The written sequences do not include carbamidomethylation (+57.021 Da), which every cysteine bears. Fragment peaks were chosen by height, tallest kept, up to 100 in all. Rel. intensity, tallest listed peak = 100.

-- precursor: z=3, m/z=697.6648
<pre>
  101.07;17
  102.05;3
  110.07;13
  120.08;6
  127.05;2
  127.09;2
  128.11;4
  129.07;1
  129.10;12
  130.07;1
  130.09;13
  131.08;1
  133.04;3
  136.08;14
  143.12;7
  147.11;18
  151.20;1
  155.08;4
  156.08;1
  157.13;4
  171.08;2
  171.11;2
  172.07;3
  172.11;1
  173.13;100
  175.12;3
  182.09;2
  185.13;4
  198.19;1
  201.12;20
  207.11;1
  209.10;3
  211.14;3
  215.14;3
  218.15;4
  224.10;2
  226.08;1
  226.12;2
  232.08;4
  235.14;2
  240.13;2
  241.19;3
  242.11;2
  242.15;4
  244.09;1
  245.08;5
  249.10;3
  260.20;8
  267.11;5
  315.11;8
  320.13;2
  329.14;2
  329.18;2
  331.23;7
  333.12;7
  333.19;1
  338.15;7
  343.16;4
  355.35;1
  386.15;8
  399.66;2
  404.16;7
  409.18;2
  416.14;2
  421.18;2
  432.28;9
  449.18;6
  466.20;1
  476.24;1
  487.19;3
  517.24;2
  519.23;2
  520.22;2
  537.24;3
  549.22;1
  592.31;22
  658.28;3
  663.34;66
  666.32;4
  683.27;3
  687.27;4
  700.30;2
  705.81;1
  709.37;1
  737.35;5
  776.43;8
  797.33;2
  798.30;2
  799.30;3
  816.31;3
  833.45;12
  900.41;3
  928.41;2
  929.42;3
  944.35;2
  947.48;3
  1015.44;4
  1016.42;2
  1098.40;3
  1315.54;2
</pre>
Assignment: SLQAEHAYDENGLACTAIK
Confidence in the match: almost certain, 99%
Molecular formula: C88H139N25O32S | Precursor error: -0.6 ppm
Identified fragments: 173.13 is a2, 663.34 is y6, 592.31 is y5, 201.12 is b2, 147.11 is y1, 101.07 is imm(Q), 136.08 is imm(Y), 110.07 is imm(H), 130.09 is y1-17, 129.10 is y1-18, 833.45 is y8, 432.28 is y4, 776.43 is y7, 260.20 is y2, 315.11 is ACT-18 internal, 143.12 is GL-28 internal, 338.15 is AEH internal, 404.16 is ACTA internal, 331.23 is y3, 333.12 is ACT internal, 267.11 is EH internal, 245.08 is DE internal, 737.35 is b7, 185.13 is LA internal, 666.32 is b6, 232.08 is AC internal, 1015.44 is b9, 157.13 is LA-28 internal, 242.15 is LQ internal, 209.10 is HA internal, 102.05 is imm(E), 133.04 is imm(C(cam)), 947.48 is y9, 487.19 is HAYD internal, 900.41 is b8, 249.10 is EH-18 internal, 172.07 is NG internal, 658.28 is b12^2, 329.18 is b3, 320.13 is AEH-18 internal, 171.11 is GL internal, 409.18 is AEHA internal, 329.14 is QAE internal, 1315.54 is b12, 705.81 is b13-18^2, 226.08 is EN-18 internal, 244.09 is EN internal

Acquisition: The digest was prepared with trypsin. MS/MS acquired on Q Exactive. Note that fragments of known charge are reported as if singly charged.